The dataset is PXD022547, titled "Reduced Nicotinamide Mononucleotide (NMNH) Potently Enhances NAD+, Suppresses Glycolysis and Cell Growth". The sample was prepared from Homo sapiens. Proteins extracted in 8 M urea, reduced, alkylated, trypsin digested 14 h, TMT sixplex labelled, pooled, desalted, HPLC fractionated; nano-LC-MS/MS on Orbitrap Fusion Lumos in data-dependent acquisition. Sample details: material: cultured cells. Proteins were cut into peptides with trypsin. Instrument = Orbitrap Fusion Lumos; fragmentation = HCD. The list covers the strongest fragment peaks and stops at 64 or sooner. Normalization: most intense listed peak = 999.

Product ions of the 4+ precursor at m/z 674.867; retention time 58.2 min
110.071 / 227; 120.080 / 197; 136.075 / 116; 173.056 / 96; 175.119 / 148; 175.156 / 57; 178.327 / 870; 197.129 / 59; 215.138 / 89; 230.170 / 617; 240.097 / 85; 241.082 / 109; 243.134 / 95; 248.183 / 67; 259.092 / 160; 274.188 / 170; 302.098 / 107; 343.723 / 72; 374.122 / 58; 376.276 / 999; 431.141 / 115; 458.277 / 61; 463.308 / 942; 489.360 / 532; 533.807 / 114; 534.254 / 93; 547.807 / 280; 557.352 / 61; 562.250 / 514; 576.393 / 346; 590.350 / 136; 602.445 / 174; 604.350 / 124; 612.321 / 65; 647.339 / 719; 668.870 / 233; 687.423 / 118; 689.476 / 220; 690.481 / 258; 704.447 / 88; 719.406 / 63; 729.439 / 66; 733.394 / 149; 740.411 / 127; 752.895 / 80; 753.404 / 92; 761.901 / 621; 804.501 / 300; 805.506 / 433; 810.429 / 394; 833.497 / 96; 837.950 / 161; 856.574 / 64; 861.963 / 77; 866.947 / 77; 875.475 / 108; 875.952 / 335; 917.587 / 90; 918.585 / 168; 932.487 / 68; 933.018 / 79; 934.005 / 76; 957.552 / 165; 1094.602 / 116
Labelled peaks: 376.276 = y1+ +K(tmt) | 463.308 = y2+ +S | 576.393 = y3+ +L | 704.447 = y4+ +Q | 833.497 = y5+ +E | 243.134 = b2+ +LE | 729.439 = b4+ +EK(tmt) | 957.552 = b6+ +VE | 1094.602 = b7+ +H | 547.807 = b7++ | 604.350 = b8++ +L | 668.870 = b9++ +E | 733.394 = b10++ +E | 761.901 = b11++ +G | 810.429 = b12++ +P | 875.952 = b13++ +M | 932.487 = b14++ +I | 687.423 = y4-NH3+ | 343.723 = y4-H2O++ | 861.963 = y13-NH3++ | 752.895 = b11-H2O++ | 866.947 = b13-H2O++ | 215.138 = a2+ | 241.082 = internal-EE-H2O | 259.092 = internal-EE | 110.071 = imm(H) | 230.170 = cleaved tag | 753.404 = b11-H2O++ M+1
Best candidate: LEEK(tmt)VEHLEEGPMIEQLSK(tmt)
Confidence in the match: 99%
Other candidates: -
Modifications: a TMT 6/10/11-plex tag on K4 and a TMT 6/10/11-plex tag on K19
Chemical formula: C113[13C]8H200N26[15N]2O38S
Calculated monoisotopic mass: 2695.4508 Da
Bonds covered: 15 of 18
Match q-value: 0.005
Source protein: Large ribosomal subunit protein mL42 (MRPL42, Q9Y6G3)
Protein positions: 96-114
Order not shown by the fragments: L1-E2, E3-K4, V5-E6